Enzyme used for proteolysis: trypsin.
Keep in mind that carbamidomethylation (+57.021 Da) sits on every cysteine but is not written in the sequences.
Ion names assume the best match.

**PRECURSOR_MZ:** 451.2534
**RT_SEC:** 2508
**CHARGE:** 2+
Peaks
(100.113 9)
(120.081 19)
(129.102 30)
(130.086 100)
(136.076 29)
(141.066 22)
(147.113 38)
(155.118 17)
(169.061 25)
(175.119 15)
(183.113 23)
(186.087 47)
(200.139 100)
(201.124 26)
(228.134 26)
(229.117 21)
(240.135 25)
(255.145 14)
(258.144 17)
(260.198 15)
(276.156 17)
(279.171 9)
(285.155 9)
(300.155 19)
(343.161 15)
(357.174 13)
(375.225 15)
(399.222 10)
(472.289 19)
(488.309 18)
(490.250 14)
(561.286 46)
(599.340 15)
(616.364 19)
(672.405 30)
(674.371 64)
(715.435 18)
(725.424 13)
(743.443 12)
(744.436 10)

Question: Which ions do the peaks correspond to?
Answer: y1 (147.11) | y2 (276.16) | y3 (375.23) | y4 (490.25) | y5 (561.29) | y6 (674.37) | b2 (228.13) | y1-18 (129.10) | y1-17 (130.09) | y2-18 (258.14) | a2 (200.14) | internal VE-28 (201.12) | internal VE (229.12) | internal IAD (300.16) | internal IADV (399.22)

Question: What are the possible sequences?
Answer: NLIADVEK
Probability: 99%

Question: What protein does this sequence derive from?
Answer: ELMO domain-containing protein 1 (Elmod1, Q3V1U8, Mus musculus), residues 114 to 121; the same sequence is also encoded elsewhere (other genes: 1).